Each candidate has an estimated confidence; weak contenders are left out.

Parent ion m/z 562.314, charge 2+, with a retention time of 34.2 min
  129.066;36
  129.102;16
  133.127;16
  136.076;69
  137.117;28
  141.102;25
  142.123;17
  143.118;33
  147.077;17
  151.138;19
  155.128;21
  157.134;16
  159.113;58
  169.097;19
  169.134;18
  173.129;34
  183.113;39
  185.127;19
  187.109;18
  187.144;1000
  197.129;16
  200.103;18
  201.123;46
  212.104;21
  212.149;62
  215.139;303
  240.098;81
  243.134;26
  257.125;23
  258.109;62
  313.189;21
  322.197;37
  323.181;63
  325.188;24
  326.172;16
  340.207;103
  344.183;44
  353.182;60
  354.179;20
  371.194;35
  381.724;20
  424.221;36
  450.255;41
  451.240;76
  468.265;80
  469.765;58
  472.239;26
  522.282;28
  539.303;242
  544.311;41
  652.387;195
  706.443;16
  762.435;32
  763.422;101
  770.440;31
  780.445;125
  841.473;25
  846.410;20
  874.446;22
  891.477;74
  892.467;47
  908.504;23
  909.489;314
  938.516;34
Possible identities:
1. TLEQLAQQGK[Label:13C(6)15N(2)]: firm, 99%
Modifications: a heavy SILAC label on K10
Chemical formula: C41[13C]6H82N12[15N]2O17
Protein match: Homologous-pairing protein 2 homolog (PSMC3IP, Q9P2W1)
Residues: 50-59
Species: Homo sapiens
Precursor neutral mass: 1122.613 Da
Peak annotations: 187.14: a2+, 909.49: y8+, 215.14: b2+, 539.30: y5+, 652.39: y6+, 780.45: y7+, 340.21: y3+, 763.42: y7-NH3+, 240.10: int EQ-H2O, 468.27: y4+, 451.24: y4-NH3+, 891.48: y8-H2O+, 323.18: y3-NH3+, 258.11: int EQ, 212.15: y2+, 353.18: int LEQ-H2O, 892.47: y8-NH3+, 344.18: b3+, 450.26: y4-H2O+, 322.20: y3-H2O+, 371.19: int LEQ, 522.28: y5-NH3+, 137.12: y1-H2O+, 472.24: b4+, 243.13: int LE, 257.13: int QQ, 313.19: int QLA, 155.13: y1+, 185.13: int LA, 200.10: int AQ, 197.13: b2-H2O+, 326.17: b3-H2O+, 157.13: int LA-CO

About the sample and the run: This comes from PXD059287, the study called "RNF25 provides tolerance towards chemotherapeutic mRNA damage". The sample was obtained from Homo sapiens. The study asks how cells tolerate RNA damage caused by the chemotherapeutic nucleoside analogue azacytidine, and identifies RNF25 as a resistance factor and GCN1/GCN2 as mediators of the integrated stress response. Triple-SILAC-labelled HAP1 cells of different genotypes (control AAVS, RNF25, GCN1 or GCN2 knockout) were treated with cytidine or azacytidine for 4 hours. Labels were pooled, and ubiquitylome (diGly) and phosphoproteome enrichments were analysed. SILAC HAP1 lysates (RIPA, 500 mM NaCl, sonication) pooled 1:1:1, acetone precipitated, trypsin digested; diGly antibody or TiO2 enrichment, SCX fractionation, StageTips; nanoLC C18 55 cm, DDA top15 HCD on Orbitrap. Sample details: strain: HAP1; material: cells; dose: 5 µM; time: 4 hours; extract: diGly (ubiquitin remnant) peptide enrichment. The digestion used trypsin. Fragmentation: HCD; instrument: Q Exactive Plus.